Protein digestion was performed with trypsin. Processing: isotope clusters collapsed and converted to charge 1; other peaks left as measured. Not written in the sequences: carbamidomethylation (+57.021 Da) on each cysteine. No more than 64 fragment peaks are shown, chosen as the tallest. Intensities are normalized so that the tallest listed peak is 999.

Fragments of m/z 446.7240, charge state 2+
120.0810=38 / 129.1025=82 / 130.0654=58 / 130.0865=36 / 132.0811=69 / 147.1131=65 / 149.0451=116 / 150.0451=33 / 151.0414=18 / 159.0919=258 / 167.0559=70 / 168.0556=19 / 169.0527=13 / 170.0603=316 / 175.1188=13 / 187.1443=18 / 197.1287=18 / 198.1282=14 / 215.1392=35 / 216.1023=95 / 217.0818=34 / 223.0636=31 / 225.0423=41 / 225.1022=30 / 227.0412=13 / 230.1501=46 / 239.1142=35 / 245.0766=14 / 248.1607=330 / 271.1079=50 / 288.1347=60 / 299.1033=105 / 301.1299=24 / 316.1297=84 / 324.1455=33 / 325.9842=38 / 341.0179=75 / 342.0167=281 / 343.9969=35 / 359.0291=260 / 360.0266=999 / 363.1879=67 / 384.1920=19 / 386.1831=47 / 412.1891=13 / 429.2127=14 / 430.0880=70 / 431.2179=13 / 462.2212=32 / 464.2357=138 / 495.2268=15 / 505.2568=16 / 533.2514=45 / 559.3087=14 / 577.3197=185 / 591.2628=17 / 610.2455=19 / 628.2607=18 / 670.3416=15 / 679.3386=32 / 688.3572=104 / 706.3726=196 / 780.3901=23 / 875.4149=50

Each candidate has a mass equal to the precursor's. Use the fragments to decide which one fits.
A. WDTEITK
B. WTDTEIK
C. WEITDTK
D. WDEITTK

C. b and y ions with a match: 3 for A, 3 for B, 7 for C and 3 for D.

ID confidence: 99%
Peak assignments: {"y2": 248.1607, "immonium W": 159.0919, "y5": 577.3197, "y4": 464.2357, "y6-H2O": 688.3572, "b2": 316.1297, "y1-H2O": 129.1025, "y3": 363.1879, "y1": 147.1131, "a2": 288.1347, "y2-H2O": 230.1501, "y1-NH3": 130.0865, "y5-H2O": 559.3087, "b3": 429.2127}